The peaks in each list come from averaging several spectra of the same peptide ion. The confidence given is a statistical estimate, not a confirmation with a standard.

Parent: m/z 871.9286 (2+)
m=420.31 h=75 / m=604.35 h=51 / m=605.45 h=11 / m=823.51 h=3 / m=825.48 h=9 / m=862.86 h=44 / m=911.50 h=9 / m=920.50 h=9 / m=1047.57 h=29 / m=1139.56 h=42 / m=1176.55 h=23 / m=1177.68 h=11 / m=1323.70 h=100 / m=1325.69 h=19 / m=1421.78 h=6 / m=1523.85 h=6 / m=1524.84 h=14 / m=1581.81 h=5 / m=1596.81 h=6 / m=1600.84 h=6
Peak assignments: 604.35 y5, 1047.57 y9, 1176.55 y10 +E, 1323.70 y11 +F, 420.31 b1 +(itraq8)-D, 911.50 b5, 1139.56 b7 +VE, 862.86 precursor-H2O++, 605.45 y5 M+1, 1177.68 y10 M+1
Candidate sequences:
  (itraq8)-DFEQSVEAQETR (prob. 0.90)
Modified residues: an iTRAQ 8-plex tag on the N-terminus
Chemical formula: C66[13C]7H115N20[15N]O28
Protein: V-type proton ATPase subunit C (VHA-C, Q9SDS7)
Location: 249-260
Protein's organism: Arabidopsis thaliana
Order not fixed by the main ion series: Q4-S5, V6-E7, A8-R12

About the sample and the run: The sample under study is from Arabidopsis thaliana. Precursor fragmentation: CID. Fragments were measured at unit resolution, so match them within 0.5 m/z.